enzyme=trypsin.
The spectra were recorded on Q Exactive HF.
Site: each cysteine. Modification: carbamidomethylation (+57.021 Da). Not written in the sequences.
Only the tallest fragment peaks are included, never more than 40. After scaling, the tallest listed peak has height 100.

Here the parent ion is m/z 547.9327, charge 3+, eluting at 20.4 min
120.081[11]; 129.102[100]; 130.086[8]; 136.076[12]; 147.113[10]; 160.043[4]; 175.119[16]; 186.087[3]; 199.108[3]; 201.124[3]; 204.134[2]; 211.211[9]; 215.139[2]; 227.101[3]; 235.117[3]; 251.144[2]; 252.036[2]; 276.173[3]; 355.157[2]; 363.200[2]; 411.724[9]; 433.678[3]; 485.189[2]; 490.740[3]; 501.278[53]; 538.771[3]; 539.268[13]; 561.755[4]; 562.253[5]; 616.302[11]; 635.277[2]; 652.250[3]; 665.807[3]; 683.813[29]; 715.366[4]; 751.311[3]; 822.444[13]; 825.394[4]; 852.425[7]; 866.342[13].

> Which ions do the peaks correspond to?
y1 175.119
y5 501.278
y5^2 251.144
y6 616.302
y7 715.366
y8 852.425
y11^2 635.277
y12^2 683.813
b2 276.173
y10-18^2 561.755
b9-18^2 562.253
int. PEQCH 652.250
immonium F 120.081

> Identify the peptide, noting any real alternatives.
FKPEQCHVDPATGR (99%)

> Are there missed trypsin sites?
There are none.

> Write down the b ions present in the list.
b2.

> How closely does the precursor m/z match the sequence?
The error is +2.0 ppm, given a calculated m/z of 547.9316.

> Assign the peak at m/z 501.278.
m/z 501.278 corresponds to y5, i.e. the last 5 residues (PATGR), charge 1+.